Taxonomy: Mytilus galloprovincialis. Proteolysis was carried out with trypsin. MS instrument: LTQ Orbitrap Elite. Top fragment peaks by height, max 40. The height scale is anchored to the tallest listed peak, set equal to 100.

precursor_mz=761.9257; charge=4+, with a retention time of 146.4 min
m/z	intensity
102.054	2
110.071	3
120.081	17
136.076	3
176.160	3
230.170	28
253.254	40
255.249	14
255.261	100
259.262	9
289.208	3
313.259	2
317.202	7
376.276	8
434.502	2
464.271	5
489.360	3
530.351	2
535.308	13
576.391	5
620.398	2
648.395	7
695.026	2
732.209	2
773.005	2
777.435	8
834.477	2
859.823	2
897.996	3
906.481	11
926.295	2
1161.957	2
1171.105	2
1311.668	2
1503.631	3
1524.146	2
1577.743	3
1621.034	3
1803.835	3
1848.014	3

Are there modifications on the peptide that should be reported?
Yes. On the peptide: a TMT 6/10/11-plex tag on the N-terminus, a TMT 6/10/11-plex tag on K15 and a TMT 6/10/11-plex tag on K20.

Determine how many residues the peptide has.
The peptide has 20 residues.

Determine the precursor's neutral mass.
First m/z − 1.00728, then × 4: 3043.674 Da.

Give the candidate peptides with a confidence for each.
(tmt)-SFAIEELFTDRSEVK(tmt)EESIK(tmt) 99%

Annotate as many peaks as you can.
102.054 = imm E; 120.081 = imm F; 230.170 = cleaved tag; 289.208 = a1; 317.202 = b1; 376.276 = y1; 464.271 = b2; 489.360 = y2; 535.308 = b3; 576.391 = y3; 620.398 = a4; 648.395 = b4; 777.435 = b5; 834.477 = y5; 906.481 = b6

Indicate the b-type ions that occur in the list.
b1, b2, b3, b4, b5 and b6.

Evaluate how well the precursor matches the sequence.
Against the calculated m/z of 761.9244, the error is +1.7 ppm.

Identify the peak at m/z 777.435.
m/z 777.435 corresponds to b5, i.e. the first 5 residues (SFAIE), charge 1+.